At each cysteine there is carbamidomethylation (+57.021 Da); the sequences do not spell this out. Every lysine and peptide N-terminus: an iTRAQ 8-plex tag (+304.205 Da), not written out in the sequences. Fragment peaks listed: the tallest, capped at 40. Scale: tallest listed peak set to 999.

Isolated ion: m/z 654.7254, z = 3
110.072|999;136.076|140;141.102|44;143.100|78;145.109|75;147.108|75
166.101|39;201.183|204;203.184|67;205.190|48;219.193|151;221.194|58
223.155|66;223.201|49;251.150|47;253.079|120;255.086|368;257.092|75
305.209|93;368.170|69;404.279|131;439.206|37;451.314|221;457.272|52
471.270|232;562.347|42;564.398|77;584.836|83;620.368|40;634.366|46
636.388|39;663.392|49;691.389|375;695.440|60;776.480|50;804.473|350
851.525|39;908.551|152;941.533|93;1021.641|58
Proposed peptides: none found
Neutral mass: 1961.154 Da

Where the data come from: Protein cleavage by trypsin. Acquisition was done on Q Exactive.